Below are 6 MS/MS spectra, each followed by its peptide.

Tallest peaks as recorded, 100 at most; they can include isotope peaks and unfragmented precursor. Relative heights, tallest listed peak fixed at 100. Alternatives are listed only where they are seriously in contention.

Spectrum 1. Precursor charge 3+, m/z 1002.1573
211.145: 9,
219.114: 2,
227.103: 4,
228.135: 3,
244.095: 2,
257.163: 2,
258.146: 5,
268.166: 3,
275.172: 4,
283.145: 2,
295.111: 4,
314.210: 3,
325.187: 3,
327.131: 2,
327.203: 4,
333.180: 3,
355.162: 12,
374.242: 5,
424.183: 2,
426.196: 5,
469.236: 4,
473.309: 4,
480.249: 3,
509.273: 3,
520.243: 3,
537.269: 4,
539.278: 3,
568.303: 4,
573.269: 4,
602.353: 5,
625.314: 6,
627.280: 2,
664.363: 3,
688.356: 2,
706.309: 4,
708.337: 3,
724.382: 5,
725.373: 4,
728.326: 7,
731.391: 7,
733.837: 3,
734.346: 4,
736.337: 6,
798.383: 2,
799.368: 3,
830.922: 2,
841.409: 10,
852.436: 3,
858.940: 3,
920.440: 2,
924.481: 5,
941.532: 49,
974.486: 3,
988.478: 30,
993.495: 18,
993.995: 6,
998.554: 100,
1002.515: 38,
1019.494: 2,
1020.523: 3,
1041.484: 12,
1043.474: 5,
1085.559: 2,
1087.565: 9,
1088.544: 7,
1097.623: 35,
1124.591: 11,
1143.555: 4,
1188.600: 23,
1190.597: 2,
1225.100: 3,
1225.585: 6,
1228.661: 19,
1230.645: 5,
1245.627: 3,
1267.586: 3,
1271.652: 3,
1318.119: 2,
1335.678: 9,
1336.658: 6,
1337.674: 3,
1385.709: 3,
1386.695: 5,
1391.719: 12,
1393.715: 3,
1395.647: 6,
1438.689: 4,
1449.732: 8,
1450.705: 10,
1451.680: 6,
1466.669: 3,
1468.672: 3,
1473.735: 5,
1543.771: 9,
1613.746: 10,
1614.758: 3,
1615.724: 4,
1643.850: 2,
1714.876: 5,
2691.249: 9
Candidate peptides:
#1 SILGGEYDALPEQAFYMVGPIEEVVQK + a sodium ion in place of a proton (+21.982 Da) (site open) | probable
Taxon: Danio rerio
Assigned peaks: 211.15 is int LP; 219.11 is int AF; 228.14 is int VQ; 244.10 is int GGE; 257.16 is y2-18; 258.15 is y2-17; 268.17 is int GPI; 275.17 is y2; 295.11 is int YM; 314.21 is b3; 327.20 is int VVQ; 374.24 is y3; 473.31 is y4; 539.28 is b6-18; 568.30 is int PIEEV; 602.35 is y5; 731.39 is y6; 941.53 is y8; 993.50 is y17^2+; 994.00 is y17^2+ isotope; 998.55 is y9; 1019.49 is b10; 1085.56 is y19^2+; 1097.62 is y10; 1228.66 is y11; 1267.59 is b12; 1391.72 is y12; 1395.65 is b13; 1438.69 is a14; 1450.71 is y26-17^2+; 1466.67 is b14; 1613.75 is b15; 1614.76 is b15 isotope; 2691.25 is y24

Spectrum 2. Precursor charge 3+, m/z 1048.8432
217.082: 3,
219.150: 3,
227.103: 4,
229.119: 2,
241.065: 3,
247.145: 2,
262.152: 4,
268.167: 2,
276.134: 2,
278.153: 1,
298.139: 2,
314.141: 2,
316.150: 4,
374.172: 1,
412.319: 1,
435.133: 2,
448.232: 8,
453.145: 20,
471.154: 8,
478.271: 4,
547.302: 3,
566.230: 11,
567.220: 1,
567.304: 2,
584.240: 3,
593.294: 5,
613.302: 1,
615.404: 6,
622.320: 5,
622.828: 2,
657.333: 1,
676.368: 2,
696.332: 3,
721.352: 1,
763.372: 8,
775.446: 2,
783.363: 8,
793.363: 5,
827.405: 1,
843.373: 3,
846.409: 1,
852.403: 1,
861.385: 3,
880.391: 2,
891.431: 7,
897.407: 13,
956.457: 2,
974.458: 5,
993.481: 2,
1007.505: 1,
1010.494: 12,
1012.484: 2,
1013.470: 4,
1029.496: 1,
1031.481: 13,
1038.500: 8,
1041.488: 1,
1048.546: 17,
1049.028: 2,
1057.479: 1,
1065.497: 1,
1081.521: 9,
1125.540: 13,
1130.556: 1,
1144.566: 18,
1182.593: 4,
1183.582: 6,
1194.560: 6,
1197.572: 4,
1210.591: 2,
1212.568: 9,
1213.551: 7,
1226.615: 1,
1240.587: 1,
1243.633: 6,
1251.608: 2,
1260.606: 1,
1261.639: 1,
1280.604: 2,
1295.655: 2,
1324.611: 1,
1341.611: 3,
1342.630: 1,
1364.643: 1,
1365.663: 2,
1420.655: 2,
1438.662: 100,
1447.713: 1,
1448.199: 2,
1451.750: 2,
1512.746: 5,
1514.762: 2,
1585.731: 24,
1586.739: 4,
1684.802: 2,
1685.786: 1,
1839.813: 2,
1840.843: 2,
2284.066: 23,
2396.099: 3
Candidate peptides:
#1 LSATQAC(+57.02)ELGLVSEVFPESSFQSEVWSR as its M+1 isotope | secure
Elemental formula: C138H211N35O47S
Monoisotopic mass: 3142.4917 Da
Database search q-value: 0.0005
Taxon: Danio rerio
Assigned peaks: 217.08 is int SE; 219.15 is int VF-28; 227.10 is int PE; 229.12 is int EV; 247.15 is int VF; 262.15 is y2; 276.13 is int FQ; 298.14 is int VSE-18; 316.15 is int VSE; 374.17 is int FPE; 448.23 is y3; 547.30 is y4; 763.37 is y6; 793.36 is y13^2+; 843.37 is b8-18; 861.39 is b8; 891.43 is y7; 956.46 is b9-18; 974.46 is b9; 1013.47 is b10-18; 1031.48 is b10; 1038.50 is y8; 1125.54 is y9; 1144.57 is b11; 1194.56 is y10-18; 1197.57 is y21-18^2+; 1212.57 is y10; 1226.62 is b12-17; 1243.63 is b12; 1341.61 is y11; 1420.66 is y12-18; 1438.66 is y12; 1585.73 is y13; 1586.74 is y13 isotope; 1684.80 is y14

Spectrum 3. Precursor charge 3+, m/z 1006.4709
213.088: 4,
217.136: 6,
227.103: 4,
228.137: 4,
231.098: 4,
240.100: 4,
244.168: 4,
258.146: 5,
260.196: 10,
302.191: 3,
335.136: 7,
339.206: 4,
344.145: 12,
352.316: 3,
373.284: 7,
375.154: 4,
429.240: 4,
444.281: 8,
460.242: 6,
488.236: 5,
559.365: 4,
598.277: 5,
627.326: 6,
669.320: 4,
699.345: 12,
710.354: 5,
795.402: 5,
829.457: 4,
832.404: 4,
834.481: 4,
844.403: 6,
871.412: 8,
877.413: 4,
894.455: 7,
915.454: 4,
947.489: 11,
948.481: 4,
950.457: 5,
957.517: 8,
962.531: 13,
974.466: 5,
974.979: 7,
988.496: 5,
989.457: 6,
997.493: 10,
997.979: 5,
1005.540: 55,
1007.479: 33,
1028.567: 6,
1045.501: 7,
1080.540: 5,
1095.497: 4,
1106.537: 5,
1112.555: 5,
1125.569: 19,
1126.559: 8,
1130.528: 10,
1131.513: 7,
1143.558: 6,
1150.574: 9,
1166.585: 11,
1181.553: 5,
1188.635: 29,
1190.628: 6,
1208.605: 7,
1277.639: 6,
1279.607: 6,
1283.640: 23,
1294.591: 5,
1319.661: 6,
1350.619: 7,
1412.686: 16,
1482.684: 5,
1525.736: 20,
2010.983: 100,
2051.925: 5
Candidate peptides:
#1 FTIGHAWTTDYGC(+57.02)SDDPEQFQWLIK as its M+2 isotope | probable
Elemental formula: C138H191N33O42S
Monoisotopic mass: 3014.3545 Da
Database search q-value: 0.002
Taxon: Danio rerio
Assigned peaks: 260.20 is y2; 373.28 is y3; 559.37 is y4; 627.33 is b6; 795.40 is b7-18; 834.48 is y6; 962.53 is y7; 997.49 is b9-18; 1130.53 is b10; 1188.64 is y9; 1350.62 is b12

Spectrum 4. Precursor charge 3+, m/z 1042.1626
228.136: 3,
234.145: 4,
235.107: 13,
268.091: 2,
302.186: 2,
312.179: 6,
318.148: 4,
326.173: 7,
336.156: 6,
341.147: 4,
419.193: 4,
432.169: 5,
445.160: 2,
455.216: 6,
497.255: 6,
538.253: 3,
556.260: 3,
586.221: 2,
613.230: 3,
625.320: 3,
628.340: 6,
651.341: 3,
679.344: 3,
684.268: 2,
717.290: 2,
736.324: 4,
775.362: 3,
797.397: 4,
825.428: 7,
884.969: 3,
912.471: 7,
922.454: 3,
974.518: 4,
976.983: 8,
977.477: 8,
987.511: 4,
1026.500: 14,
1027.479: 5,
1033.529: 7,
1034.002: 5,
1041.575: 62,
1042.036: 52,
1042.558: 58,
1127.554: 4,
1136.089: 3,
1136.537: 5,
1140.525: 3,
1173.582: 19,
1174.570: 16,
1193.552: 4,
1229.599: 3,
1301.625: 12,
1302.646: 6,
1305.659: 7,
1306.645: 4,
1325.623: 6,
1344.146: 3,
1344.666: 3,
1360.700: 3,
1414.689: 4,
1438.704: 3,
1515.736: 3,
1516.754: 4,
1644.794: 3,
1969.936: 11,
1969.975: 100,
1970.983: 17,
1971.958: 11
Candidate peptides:
#1 SFTTNDADTSIPIDETLQFNSSLQNAHR as its M+2 isotope | probable
Elemental formula: C132H204N38O50
Monoisotopic mass: 3121.4588 Da
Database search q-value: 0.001
Taxon: Danio rerio
Assigned peaks: 235.11 is b2; 312.18 is y2; 318.15 is b3-18; 326.17 is int PID; 336.16 is b3; 419.19 is b4-18; 455.22 is int PIDE; 497.26 is y4; 556.26 is int PIDET; 625.32 is y5; 825.43 is y7; 912.47 is y8; 976.98 is y17-17^2+; 977.48 is y17-17^2+ isotope; 1026.50 is y9; 1033.53 is y18-17^2+; 1127.55 is y20-17^2+; 1136.09 is y20^2+; 1173.58 is y10; 1301.63 is y11; 1644.79 is y14; 1969.98 is y17; 1970.98 is y17 isotope

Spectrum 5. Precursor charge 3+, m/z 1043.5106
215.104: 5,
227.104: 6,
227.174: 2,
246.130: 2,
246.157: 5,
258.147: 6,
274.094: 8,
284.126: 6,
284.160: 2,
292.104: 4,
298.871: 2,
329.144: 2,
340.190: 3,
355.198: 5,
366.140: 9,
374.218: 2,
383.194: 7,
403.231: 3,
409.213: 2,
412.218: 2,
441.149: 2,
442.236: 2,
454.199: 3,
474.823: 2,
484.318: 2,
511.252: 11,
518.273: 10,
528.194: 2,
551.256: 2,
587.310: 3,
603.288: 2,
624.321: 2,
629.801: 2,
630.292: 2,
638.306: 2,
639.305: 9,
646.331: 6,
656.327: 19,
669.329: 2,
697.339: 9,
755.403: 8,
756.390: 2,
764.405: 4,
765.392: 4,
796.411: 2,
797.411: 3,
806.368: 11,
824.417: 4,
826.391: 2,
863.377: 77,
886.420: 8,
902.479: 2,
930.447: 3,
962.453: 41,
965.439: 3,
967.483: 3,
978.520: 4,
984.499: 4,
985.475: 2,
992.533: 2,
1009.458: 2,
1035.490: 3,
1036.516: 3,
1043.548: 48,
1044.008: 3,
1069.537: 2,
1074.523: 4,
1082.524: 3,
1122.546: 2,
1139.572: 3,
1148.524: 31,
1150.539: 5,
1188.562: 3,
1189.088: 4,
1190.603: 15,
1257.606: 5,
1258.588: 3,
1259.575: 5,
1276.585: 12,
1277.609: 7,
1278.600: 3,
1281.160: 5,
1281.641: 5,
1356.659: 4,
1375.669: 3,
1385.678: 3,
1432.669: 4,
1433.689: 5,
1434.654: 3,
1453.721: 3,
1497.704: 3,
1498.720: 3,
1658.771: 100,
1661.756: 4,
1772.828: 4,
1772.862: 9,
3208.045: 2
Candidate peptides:
#1 DVLDNVVQTSDAVLPEGVQWVGC(+57.02)QGSQAR as its M+1 isotope | secure
Elemental formula: C132H211N39O47S
Monoisotopic mass: 3126.5040 Da
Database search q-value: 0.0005
Taxon: Danio rerio
Assigned peaks: 215.10 is b2; 227.10 is int PE; 246.16 is y2; 284.13 is int PEG; 329.14 is int DNV; 340.19 is int LPE; 374.22 is y3; 383.19 is int PEGV; 511.25 is int PEGVQ; 518.27 is y5; 629.80 is y11-18^2+; 630.29 is y11-17^2+; 638.31 is b6-18; 639.31 is b6-17; 646.33 is y6; 656.33 is b6; 755.40 is b7; 806.37 is y7; 863.38 is y8; 886.42 is y16^2+; 962.45 is y9; 967.48 is b9-17; 984.50 is b9; 1148.52 is y10; 1257.61 is b12; 1258.59 is y11-18; 1259.58 is y11-17; 1276.59 is y11; 1277.61 is y24-17^2+; 1356.66 is b13; 1375.67 is y12; 1432.67 is y13; 1658.77 is y15

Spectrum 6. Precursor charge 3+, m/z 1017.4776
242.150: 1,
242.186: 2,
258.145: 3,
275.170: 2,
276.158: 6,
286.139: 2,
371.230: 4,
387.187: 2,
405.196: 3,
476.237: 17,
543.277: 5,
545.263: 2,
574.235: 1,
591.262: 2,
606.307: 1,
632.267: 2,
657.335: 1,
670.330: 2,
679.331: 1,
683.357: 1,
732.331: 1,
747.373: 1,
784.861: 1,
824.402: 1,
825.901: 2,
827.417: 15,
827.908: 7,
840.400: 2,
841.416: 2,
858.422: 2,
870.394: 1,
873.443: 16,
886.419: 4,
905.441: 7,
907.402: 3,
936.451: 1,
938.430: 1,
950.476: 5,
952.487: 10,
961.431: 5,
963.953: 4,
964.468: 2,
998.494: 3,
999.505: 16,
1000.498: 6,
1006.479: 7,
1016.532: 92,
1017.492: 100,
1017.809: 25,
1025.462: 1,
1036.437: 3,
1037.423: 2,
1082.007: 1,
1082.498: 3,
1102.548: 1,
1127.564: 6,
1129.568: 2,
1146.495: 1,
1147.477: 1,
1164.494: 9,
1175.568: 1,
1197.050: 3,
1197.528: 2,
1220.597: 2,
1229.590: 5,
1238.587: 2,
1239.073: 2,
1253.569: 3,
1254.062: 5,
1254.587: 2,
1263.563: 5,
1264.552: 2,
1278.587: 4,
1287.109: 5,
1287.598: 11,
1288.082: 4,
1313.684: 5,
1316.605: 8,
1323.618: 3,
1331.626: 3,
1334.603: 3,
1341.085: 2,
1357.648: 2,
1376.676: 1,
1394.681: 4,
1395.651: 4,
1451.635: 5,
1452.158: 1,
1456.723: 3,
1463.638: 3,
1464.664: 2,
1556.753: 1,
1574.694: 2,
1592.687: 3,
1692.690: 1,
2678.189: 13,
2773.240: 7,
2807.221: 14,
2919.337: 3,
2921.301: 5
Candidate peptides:
#1 KLEGDNTQLQTEVEEAVQEC(+57.02)RN(+0.98)AEEK as its M+2 isotope | probable
Elemental formula: C123H202N36O52S
Monoisotopic mass: 3047.3990 Da
Assigned peaks: 242.15 is int QL; 242.19 is b2; 258.15 is y2-18; 276.16 is y2; 371.23 is b3; 387.19 is y3-18; 405.20 is y3; 476.24 is y4; 543.28 is b5; 574.24 is y5-17; 591.26 is y5; 606.31 is b11-17^2+; 670.33 is b12-18^2+; 679.33 is b12^2+; 732.33 is y12^2+; 747.37 is y6; 784.86 is b14-17^2+; 886.42 is b8; 907.40 is y7; 961.43 is y16^2+; 998.49 is b18-17^2+; 999.51 is b9; 1025.46 is y17^2+; 1036.44 is y8; 1082.01 is y18^2+; 1127.56 is b10; 1146.50 is y9-18; 1147.48 is y9-17; 1164.49 is y9; 1220.60 is b21-18^2+; 1229.59 is b21^2+; 1253.57 is y21^2+; 1254.06 is y21^2+ isotope; 1263.56 is y10; 1278.59 is b22-17^2+; 1287.11 is b22^2+; 1316.61 is y11-18; 1334.60 is y11; 1357.65 is b12; 1451.64 is b25^2+; 1452.16 is y25-17^2+; 1456.72 is b13; 1463.64 is y12; 1574.69 is y13-18; 1592.69 is y13; 2678.19 is y23; 2773.24 is b24; 2807.22 is y24

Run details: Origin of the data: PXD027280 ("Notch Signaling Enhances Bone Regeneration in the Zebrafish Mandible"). The sample material stems from Danio rerio. Proteins were digested with trypsin. Instrument | Q Exactive HF. The software merged each recognised isotope cluster into one peak at charge 1.